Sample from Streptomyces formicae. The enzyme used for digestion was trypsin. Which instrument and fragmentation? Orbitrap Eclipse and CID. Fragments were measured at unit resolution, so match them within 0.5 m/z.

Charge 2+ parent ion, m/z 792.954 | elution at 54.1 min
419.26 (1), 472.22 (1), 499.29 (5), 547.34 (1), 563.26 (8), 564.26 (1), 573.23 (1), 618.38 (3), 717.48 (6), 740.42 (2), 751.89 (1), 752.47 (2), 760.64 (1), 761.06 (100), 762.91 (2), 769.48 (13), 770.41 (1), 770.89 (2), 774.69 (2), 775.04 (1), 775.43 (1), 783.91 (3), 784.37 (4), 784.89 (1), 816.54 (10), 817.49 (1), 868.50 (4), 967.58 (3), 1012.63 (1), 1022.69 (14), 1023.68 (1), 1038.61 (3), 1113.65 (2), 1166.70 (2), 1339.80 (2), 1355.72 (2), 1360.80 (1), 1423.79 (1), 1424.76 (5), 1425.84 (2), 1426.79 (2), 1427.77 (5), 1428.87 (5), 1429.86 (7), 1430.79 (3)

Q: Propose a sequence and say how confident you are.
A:
- [TMTpro]-NQAVVPVTPEAR, 99%

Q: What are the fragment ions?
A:
| m/z | ion |
|---|---|
| 618.38 | b3 |
| 717.48 | b4 |
| 752.47 | y7-NH3 |
| 769.48 | y7 |
| 770.41 | y7 iso1 |
| 783.91 | precursor-H2O++ |
| 816.54 | b5 |
| 817.49 | b5 iso1 |
| 868.50 | y8 |
| 967.58 | y9 |
| 1012.63 | b7 |
| 1038.61 | y10 |
| 1113.65 | b8 |
| 1339.80 | b10 |

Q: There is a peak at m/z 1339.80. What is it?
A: m/z 1339.80 is b10: the first 10 residues (NQAVVPVTPE), charge 1+.

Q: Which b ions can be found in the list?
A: b3, b4, b5, b7, b8 and b10.

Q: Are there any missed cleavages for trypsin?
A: Zero missed sites.